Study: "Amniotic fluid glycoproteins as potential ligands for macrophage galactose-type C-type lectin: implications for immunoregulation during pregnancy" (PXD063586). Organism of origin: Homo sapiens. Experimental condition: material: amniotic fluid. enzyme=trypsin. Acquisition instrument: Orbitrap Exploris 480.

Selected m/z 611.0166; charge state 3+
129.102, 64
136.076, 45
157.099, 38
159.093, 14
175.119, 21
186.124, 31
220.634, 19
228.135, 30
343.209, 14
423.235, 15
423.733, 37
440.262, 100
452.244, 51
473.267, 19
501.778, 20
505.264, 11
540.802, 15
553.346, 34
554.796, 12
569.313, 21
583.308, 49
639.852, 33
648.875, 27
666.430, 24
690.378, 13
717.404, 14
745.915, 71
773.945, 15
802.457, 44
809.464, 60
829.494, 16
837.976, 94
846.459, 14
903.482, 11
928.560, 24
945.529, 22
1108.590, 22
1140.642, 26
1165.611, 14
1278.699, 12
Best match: GVALH(+57.02)RPDVYLLPPAR (more likely than not)
Ion assignments:
129.102,a2
136.076,immonium Y
157.099,b2
175.119,y1
220.634,y4++
228.135,b3
343.209,y3
423.235,y4-NH3
440.262,y4
452.244,b8++
501.778,b9++
553.346,y5
583.308,b10++
639.852,b11++
648.875,y11++
666.430,y6
745.915,y12++
802.457,y13++
829.494,y7
837.976,y14++
903.482,b8
928.560,y8
1140.642,y10
1165.611,b10
1278.699,b11